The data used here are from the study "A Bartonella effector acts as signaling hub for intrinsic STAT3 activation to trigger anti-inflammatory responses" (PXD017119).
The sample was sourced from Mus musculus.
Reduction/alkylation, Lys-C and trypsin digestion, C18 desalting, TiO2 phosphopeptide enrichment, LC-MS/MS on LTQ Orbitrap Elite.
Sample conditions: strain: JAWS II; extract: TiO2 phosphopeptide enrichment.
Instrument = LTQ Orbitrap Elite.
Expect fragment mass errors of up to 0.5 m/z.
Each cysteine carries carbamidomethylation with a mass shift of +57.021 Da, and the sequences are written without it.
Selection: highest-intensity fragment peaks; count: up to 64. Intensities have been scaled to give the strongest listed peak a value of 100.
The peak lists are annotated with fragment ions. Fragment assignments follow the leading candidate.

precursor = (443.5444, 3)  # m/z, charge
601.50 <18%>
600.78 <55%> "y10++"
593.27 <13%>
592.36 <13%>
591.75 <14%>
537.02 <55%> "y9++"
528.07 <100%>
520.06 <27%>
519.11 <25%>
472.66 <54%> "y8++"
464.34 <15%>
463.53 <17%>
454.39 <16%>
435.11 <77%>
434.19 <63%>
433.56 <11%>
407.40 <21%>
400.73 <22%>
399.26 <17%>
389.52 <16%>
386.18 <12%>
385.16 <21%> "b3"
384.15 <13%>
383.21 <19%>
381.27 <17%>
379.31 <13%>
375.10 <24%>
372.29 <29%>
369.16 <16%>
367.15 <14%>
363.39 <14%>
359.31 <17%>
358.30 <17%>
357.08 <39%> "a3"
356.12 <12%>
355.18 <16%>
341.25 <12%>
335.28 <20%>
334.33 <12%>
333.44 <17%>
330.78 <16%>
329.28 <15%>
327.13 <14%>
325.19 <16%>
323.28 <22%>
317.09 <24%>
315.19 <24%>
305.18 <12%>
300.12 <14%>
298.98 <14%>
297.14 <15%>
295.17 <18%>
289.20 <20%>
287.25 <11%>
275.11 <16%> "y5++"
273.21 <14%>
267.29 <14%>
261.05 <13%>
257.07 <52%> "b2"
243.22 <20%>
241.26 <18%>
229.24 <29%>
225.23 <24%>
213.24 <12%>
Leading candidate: KQKNS[Phospho]NTDSVK 0.15 / KQKNSNT[Phospho]DSVK 0.15 / KQKNSNTDS[Phospho]VK 0.15 / something else 0.55
Too few site-determining ions to place the modification firmly.